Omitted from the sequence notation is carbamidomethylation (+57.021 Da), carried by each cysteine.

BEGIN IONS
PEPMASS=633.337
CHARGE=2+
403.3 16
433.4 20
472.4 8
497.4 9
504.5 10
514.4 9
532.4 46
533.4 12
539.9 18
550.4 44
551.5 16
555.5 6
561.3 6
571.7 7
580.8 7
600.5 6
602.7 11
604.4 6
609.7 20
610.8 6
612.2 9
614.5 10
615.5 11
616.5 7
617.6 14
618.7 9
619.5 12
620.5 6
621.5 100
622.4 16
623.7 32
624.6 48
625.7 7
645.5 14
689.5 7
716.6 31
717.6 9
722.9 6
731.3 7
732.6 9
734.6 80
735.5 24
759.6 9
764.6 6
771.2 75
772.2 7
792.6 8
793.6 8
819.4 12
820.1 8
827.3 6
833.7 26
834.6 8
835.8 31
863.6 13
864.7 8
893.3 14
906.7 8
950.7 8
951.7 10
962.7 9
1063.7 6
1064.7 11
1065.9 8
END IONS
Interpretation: VGFEVIAFNGGR
Reliability: high, 99%
Alternatives: none close
Mods: none
Calculated mass: 1264.6564 Da
Matched intensity: 54%
Cleavages seen: 7 of 11
From protein: AAA+ ATPase domain-containing protein (SELMODRAFT_48869, D8T2Q2)
Location: 39-50
Species: Selaginella moellendorffii
Observed mass: 1264.659 Da
Stretches of unproven order: V1-G2, N9-R12
Explained peaks: 403.3 y4 | 433.4 b4 | 504.5 a5 | 514.4 b5-H2O | 532.4 b5 | 550.4 y5 | 551.5 y5 isotope | 555.5 y10 2+ | 604.4 y6-NH3 | 621.5 y6 | 622.4 y6 isotope | 624.6 p-H2O 2+ | 645.5 b6 | 716.6 b7 | 717.6 b7 isotope | 734.6 y7 | 735.5 y7 isotope | 833.7 y8 | 834.6 y8 isotope | 863.6 b8 | 864.7 b8 isotope | 962.7 y9 | 1063.7 a11

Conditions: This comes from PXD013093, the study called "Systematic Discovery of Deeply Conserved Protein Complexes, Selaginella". Taxon: Selaginella moellendorffii. Peptides were generated by digestion with trypsin. The peptides were measured on Orbitrap Fusion Lumos. Fragment tolerance: 0.5 m/z.